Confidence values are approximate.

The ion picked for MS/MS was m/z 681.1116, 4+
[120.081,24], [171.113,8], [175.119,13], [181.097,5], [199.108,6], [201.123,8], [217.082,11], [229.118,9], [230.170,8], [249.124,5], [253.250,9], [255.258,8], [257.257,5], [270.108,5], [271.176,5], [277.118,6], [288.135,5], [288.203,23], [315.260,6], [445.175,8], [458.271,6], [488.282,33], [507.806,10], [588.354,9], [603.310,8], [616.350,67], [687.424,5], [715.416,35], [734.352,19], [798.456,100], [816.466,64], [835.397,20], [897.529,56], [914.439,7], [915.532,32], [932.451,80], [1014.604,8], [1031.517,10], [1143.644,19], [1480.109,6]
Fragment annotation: 120.081 immonium F; 171.113 internal-PT-CO; 175.119 y1; 181.097 internal-PT-H2O; 199.108 internal-PT; 201.123 internal-VT; 217.082 internal-SE; 229.118 internal-EV; 230.170 cleaved tag; 249.124 internal-EF-CO; 271.176 y2-NH3; 277.118 internal-EF; 288.203 y2; 315.260 a1; 445.175 internal-PTMD; 488.282 y4; 588.354 a4; 603.310 y5; 616.350 b4; 687.424 a5; 715.416 b5; 734.352 y6; 798.456 b6-H2O; 816.466 b6; 835.397 y7; 897.529 b7-H2O; 914.439 y8-H2O; 915.532 b7; 932.451 y8; 1014.604 b8; 1031.517 y9; 1143.644 b9
Best candidate: (+229.16)-IGSEVTVVEFASEIVPTMDAEIR
Assignment confidence: confident, 99%
PTMs: a TMT 6/10/11-plex tag on the N-terminus | Calculated monoisotopic mass: 2720.4145 Da | Error: +1.0 ppm | Bond coverage: 14 of 22 | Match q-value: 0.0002 | Observed mass: 2720.417 Da | Stretches of unproven order: I1-E4, F10-I14, A20-E21

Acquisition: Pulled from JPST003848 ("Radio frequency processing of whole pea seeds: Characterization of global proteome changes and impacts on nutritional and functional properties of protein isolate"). The sample was taken from Lathyrus oleraceus subsp. oleraceus. Yellow pea seeds were treated with radio frequency processing and the protein isolate was analysed by TMT-labelled global proteomics. Runs are fractions of two TMT plexes; the mixed conditions are labelled within each run. Sample details: material: seed protein isolate. The sample was digested using trypsin. Instrument | Q Exactive.